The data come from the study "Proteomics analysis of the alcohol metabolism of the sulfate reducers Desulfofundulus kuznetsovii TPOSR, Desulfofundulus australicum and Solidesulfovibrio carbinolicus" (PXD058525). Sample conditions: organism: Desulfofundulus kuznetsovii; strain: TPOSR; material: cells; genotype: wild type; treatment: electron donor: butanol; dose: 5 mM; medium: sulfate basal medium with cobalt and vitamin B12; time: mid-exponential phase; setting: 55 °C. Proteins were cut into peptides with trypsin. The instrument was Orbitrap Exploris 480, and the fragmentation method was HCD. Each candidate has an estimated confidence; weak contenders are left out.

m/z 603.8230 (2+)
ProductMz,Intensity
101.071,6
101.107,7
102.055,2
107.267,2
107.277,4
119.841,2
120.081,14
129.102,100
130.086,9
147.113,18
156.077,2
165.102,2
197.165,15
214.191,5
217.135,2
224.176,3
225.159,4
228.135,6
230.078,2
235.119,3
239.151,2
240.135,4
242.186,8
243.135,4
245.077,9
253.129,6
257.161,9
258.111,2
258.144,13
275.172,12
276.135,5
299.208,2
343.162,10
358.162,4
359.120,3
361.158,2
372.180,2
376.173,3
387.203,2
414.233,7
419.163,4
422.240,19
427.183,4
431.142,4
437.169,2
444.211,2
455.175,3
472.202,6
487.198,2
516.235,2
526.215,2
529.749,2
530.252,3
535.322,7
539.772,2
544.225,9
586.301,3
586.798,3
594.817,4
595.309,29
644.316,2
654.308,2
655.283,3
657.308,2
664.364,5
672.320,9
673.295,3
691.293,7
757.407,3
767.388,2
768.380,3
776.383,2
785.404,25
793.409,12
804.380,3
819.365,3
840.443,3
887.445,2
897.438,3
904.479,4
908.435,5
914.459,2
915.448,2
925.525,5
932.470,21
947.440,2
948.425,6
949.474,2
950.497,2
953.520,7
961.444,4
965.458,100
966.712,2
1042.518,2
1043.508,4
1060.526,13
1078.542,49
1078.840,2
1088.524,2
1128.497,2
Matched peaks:
mz,ion
147.113,y1
275.172,y2
422.240,y3
535.322,y4
664.364,y5
793.409,y6
908.435,y7
965.458,y8
1078.542,y9
539.772,y9 2+
242.186,b2
299.208,b3
414.233,b4
672.320,b6
785.404,b7
932.470,b8
1060.526,b9
129.102,y1-H2O
130.086,y1-NH3
257.161,y2-H2O
258.144,y2-NH3
776.383,y6-NH3
947.440,y8-H2O
948.425,y8-NH3
224.176,b2-H2O
225.159,b2-NH3
654.308,b6-H2O
767.388,b7-H2O
768.380,b7-NH3
914.459,b8-H2O
915.448,b8-NH3
1042.518,b9-H2O
1043.508,b9-NH3
101.107,a1
214.191,a2
757.407,a7
904.479,a8
594.817,precursor-H2O 2+
595.309,precursor-NH3 2+
243.135,internal EL
245.077,internal DE
276.135,internal FQ
431.142,internal GDEE
101.071,immonium Q
102.055,immonium E
120.081,immonium F
Peptide call: KIGDEELFQK, 99%
Mods: none
Formula: C54H87N13O18
Monoisotopic mass: 1205.6292 Da
Matched intensity: 76%
Bonds covered: 9 of 9
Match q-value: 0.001
From protein: Fe-S oxidoreductase (SAMN02745218_02686, A0A1M5D0S1)
Position in protein: 200-209